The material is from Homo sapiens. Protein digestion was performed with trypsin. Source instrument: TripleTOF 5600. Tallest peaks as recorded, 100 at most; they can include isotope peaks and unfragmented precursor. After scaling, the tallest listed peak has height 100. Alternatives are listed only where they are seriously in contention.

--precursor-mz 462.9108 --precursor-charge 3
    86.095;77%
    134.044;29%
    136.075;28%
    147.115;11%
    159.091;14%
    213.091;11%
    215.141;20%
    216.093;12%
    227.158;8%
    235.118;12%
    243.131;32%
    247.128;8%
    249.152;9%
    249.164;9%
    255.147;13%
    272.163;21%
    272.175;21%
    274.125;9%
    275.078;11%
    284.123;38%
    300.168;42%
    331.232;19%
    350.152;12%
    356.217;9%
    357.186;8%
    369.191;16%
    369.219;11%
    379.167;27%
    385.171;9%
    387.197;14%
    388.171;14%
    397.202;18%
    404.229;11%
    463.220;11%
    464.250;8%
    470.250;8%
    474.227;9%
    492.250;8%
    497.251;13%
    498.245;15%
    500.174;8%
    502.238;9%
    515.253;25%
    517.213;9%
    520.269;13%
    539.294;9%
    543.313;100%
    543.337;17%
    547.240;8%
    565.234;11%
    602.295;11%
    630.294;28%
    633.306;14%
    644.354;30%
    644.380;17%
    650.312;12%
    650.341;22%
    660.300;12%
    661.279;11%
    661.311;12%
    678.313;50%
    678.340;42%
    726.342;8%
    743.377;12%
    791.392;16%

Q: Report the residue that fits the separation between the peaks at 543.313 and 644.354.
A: The gap amounts to 101.041; the matching residue is threonine (T) at residue mass 101.048.

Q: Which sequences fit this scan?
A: LEIC(cam)NLTPDALK (confidence 0.99)

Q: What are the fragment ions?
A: 86.095 [Imm-L/I] | 147.115 [y1] | 215.141 [a2] | 243.131 [b2] | 272.163 [y5++] | 284.123 [internal PDA] | 331.232 [y3] | 356.217 [b3] | 385.171 [internal TPDA] | 498.245 [b4-H2O] | 543.313 [y5] | 602.295 [a5] | 630.294 [b5] | 644.354 [y6] | 726.342 [b6-NH3] | 743.377 [b6]

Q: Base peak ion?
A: The peak at m/z 543.313 comes from y5, that is, the last 5 residues (PDALK), charge 1+.

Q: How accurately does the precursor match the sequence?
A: The theoretical m/z is 462.9148, which gives an error of -8.6 ppm.

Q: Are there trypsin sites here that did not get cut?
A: Missed sites: 0.

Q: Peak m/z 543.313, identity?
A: The peak at m/z 543.313 is assigned to y5, which represents the last 5 residues (PDALK), charge 1+.